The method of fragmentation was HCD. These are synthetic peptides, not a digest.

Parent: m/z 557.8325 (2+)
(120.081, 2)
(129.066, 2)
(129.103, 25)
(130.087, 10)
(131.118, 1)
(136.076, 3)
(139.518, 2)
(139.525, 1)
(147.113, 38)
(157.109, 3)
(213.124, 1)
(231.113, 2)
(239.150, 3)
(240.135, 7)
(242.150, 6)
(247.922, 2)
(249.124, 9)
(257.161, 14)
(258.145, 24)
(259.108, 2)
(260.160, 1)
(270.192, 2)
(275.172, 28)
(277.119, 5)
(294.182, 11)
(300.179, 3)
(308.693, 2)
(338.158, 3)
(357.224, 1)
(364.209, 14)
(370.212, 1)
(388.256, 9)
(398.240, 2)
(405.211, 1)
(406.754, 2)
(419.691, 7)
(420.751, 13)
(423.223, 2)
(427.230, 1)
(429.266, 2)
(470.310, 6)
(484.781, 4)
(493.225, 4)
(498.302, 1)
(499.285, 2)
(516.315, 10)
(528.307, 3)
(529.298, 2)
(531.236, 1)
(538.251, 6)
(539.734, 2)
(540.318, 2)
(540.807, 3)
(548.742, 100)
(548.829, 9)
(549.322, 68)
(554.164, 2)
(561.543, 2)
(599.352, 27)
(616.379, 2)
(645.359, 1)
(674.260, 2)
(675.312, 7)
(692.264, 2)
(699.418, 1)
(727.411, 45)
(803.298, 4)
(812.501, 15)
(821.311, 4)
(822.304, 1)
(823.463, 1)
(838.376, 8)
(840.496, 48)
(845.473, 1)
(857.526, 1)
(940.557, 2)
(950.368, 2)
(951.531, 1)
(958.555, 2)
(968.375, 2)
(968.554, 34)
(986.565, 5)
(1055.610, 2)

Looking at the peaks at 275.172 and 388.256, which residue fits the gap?
They sit 113.084 apart, and that matches leucine or isoleucine (L/I) (residue mass 113.084).

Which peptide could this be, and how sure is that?
1. RLSLEQIQK (confidence 0.99)

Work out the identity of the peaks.
129.10 -> y1-H2O | 130.09 -> y1-NH3 | 147.11 -> y1 | 242.15 -> internal-QI | 257.16 -> y2-H2O | 258.15 -> y2-NH3 | 270.19 -> b2 | 275.17 -> y2 | 300.18 -> b5++ | 357.22 -> b3 | 364.21 -> b6++ | 370.21 -> internal-QIQ | 388.26 -> y3 | 420.75 -> b7++ | 470.31 -> b4 | 484.78 -> b8++ | 498.30 -> y4-H2O | 499.29 -> y4-NH3 | 516.32 -> y4 | 548.83 -> prec-H2O++ | 549.32 -> prec-NH3++ | 599.35 -> b5 | 645.36 -> y5 | 699.42 -> a6 | 727.41 -> b6 | 812.50 -> a7 | 823.46 -> b7-NH3 | 840.50 -> b7 | 845.47 -> y7 | 940.56 -> a8 | 951.53 -> b8-NH3 | 958.56 -> y8 | 968.55 -> b8

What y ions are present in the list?
y1, y2, y3, y4, y5, y7 and y8.

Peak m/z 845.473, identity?
The m/z 845.473 peak is y7, meaning the last 7 residues (SLEQIQK), charge 1+.

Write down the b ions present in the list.
b2, b3, b4, b5, b6, b7 and b8.